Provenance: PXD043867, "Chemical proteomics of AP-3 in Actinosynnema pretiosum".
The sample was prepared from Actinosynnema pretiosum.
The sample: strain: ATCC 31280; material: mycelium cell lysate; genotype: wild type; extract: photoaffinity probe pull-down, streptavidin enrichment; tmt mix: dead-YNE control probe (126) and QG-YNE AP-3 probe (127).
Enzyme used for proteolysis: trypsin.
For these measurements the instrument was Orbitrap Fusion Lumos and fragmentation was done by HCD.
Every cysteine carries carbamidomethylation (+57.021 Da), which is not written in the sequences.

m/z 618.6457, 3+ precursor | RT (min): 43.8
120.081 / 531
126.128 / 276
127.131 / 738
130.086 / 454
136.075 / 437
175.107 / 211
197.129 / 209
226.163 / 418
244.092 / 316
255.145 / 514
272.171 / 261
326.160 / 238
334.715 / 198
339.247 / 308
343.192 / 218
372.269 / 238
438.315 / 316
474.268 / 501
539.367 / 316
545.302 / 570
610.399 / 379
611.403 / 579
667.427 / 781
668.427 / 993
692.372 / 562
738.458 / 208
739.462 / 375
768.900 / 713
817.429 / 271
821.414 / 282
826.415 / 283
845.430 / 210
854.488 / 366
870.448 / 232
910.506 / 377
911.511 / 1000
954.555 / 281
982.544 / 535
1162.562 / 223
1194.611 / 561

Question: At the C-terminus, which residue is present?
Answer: Arginine (R).

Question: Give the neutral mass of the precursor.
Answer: Evaluating 3 × (m/z − 1.00728) gives 1852.915 Da.

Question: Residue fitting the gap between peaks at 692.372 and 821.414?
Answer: For a gap of 129.042, the match is glutamate (E), with residue mass 129.043.

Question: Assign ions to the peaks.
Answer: 120.081 immonium F, 136.075 immonium Y, 175.107 a2, 255.145 y2-NH3, 272.171 y2, 474.268 y4, 545.302 y5, 692.372 y6, 768.900 y12++, 821.414 y7, 826.415 y13++, 870.448 b7, 1162.562 b9, 1194.611 y10

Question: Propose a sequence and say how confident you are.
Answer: TTDWRPLYEFATTPR (0.99)